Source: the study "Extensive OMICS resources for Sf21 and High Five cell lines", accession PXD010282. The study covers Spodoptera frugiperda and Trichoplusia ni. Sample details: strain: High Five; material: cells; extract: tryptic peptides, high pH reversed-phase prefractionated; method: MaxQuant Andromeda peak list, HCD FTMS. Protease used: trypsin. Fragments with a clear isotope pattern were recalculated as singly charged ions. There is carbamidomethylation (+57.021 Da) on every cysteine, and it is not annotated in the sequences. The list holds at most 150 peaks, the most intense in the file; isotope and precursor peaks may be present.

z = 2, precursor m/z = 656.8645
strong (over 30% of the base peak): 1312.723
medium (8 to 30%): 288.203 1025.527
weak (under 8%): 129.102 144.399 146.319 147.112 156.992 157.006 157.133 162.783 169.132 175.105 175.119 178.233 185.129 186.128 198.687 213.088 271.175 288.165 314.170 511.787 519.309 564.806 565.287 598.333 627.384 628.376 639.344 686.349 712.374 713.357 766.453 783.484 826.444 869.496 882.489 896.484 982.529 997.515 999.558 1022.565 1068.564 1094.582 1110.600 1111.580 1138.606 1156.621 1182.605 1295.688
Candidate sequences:
- LAETDRPLEIR (very high, 99%)
PTMs: none
Formula: C56H97N17O19
Intensity explained: 92%
Bonds covered: 7 of 10
Source protein: Heat shock protein 75 kDa, mitochondrial (LOC113508241, A0A7E5X1F1)
Organism: Trichoplusia ni
Observed mass: 1311.714 Da
Stretches of unproven order: L1-A2, T4-D5, P7-L8
Annotation: a2 at 157.133, y1 at 175.119, b2 at 185.129, y2-NH3 at 271.175, y2 at 288.203, b3 at 314.170, y9^2 at 564.806, y5 at 627.384, b6 at 686.349, y6-NH3 at 766.453, y6 at 783.484, b8 at 896.484, y8-NH3 at 982.529, y8 at 999.558, b9 at 1025.527, y9-H2O at 1110.600, y9-NH3 at 1111.580, b10 at 1138.606, y10-NH3 at 1182.605, prec at 1312.723